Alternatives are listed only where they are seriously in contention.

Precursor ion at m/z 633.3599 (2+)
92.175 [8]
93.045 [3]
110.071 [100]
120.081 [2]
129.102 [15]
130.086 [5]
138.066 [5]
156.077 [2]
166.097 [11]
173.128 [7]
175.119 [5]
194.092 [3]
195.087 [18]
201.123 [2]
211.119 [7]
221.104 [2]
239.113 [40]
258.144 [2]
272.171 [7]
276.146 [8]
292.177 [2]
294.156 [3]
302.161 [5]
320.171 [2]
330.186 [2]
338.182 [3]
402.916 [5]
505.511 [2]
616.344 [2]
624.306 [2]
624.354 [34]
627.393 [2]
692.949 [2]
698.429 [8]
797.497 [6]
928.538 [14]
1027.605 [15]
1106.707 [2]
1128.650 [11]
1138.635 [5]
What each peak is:
| m/z | ion |
|---|---|
| 110.071 | imm(H) |
| 173.128 | internal TV-CO |
| 175.119 | y1 |
| 201.123 | internal TV |
| 211.119 | a2 |
| 221.104 | b2-H2O |
| 239.113 | b2 |
| 272.171 | y2 |
| 320.171 | b6^2 |
| 330.186 | internal VMV |
| 338.182 | b3 |
| 624.354 | p-H2O^2 |
| 627.393 | y5 |
| 698.429 | y6 |
| 797.497 | y7 |
| 928.538 | y8 |
| 1027.605 | y9 |
| 1128.650 | y10 |
Hits:
  HTVMVANLKPR (confidence 99%)
PTMs: none
Elemental formula: C55H96N18O14S
Calculated mass: 1264.7074 Da
Bonds covered: 8 of 10
Species: Aliivibrio salmonicida
Observed mass: 1264.705 Da

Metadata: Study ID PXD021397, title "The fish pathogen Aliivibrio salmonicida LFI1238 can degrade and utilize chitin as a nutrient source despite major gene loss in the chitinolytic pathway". organism=Aliivibrio salmonicida LFI1238. The study tests whether the fish pathogen Aliivibrio salmonicida LFI1238 can degrade and use chitin despite gene decay in its chitinolytic pathway. Proteomics was done on cultures grown on beta-chitin as the sole carbon source, split into supernatant, cell pellet and substrate-bound fractions, to detect the chitinase and lytic polysaccharide monooxygenases. Experimental condition: strain: LFI1238; medium: minimal medium with 1% beta-chitin as sole carbon source; time: mid-exponential phase. Proteolytic enzyme: trypsin. The measurements used Q Exactive as the mass spectrometer and HCD for fragmentation.